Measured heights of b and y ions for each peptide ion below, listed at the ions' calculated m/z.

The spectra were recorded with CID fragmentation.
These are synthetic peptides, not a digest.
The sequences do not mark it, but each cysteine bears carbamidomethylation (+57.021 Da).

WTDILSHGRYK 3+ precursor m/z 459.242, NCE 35
147.113	5	y1
262.153	3	y4(2+)
288.134	25	b2
310.176	1	y2
330.682	3	y5(2+)
374.198	17	y6(2+)
403.161	6	b3
427.214	15	b7(2+)
430.741	55	y7(2+)
466.277	2	y3
487.283	15	y8(2+)
516.245	2	b4
523.299	7	y4
544.796	100	y9(2+)
595.320	73	y10(2+)
615.307	33	b10(2+)
629.329	1	b5
660.358	5	y5
716.361	5	b6
747.390	2	y6
860.474	1	y7

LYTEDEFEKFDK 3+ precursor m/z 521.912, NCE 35
147.113	1	y1
262.140	1	y2
269.155	1	y4(2+)
277.155	15	b2
333.676	1	y5(2+)
378.202	1	b3
407.211	4	y6(2+)
409.208	1	y3
471.732	8	y7(2+)
507.245	1	b4
529.245	4	y8(2+)
537.303	1	y4
593.767	5	y9(2+)
622.272	1	b5
644.291	100	y10(2+)
651.798	1	b10(2+)
666.346	1	y5
709.312	2	b11(2+)
725.822	21	y11(2+)
751.314	1	b6
813.414	1	y6
898.383	1	b7
942.457	1	y7
1027.426	1	b8
1057.484	1	y8
1155.520	1	b9
1186.526	1	y9
1287.574	1	y10

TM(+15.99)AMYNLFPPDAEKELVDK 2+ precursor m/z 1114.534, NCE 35
320.127	1	b3
361.208	1	y3
451.168	2	b4
474.292	3	y4
572.298	1	y10(2+)
603.335	2	y5
614.231	3	b5
694.359	2	y12(2+)
728.274	2	b6
731.430	5	y6
813.371	2	b14(2+)
841.358	9	b7
860.472	2	y7
931.509	11	y8
983.968	1	b17(2+)
988.427	13	b8
990.493	15	y17(2+)
1046.536	5	y9
1064.010	1	y18(2+)
1085.479	7	b9
1143.589	4	y10
1182.532	1	b10
1240.642	100	y11
1297.559	2	b11
1368.596	1	b12
1387.710	18	y12
1497.639	1	b13
1500.794	5	y13
1614.837	4	y14
1625.734	1	b14
1754.776	1	b15
1777.901	1	y15
1867.860	1	b16
1908.941	1	y16
1966.929	1	b17
1979.978	1	y17

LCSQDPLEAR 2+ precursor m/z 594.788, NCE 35
175.119	1	y1
246.156	13	y2
274.122	31	b2
293.171	1	y5(2+)
350.685	1	y6(2+)
361.154	4	b3
375.199	7	y3
414.714	1	y7(2+)
458.230	2	y8(2+)
488.283	1	y4
489.213	7	b4
538.245	22	y9(2+)
585.336	77	y5
604.240	12	b5
700.362	22	y6
701.292	6	b6
814.376	4	b7
828.421	12	y7
915.453	100	y8
943.419	10	b8
1014.456	4	b9
1075.484	1	y9

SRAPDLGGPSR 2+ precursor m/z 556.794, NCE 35
175.119	2	y1
237.127	1	y5(2+)
244.140	7	b2
262.151	1	y2
264.132	1	b5(2+)
293.669	1	y6(2+)
315.178	3	b3
351.182	1	y7(2+)
359.204	1	y3
377.696	1	b8(2+)
399.709	4	y8(2+)
412.230	1	b4
416.225	3	y4
426.222	1	b9(2+)
435.227	1	y9(2+)
469.738	1	b10(2+)
473.247	7	y5
513.278	1	y10(2+)
527.257	95	b5
586.331	100	y6
640.341	5	b6
697.363	5	b7
701.358	3	y7
754.384	10	b8
798.410	18	y8
851.437	1	b9
869.448	19	y9
938.469	4	b10

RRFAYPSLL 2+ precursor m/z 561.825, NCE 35
245.186	15	y2
266.161	3	b4(2+)
313.210	10	b2
332.218	2	y3
347.693	22	b5(2+)
396.219	17	b6(2+)
429.271	58	y4
439.735	68	b7(2+)
460.278	4	b3
496.277	100	b8(2+)
531.315	14	b4
592.334	12	y5
663.371	1	y6
694.378	26	b5
791.431	1	b6
810.440	3	y7
878.463	4	b7
966.541	5	y8
991.547	2	b8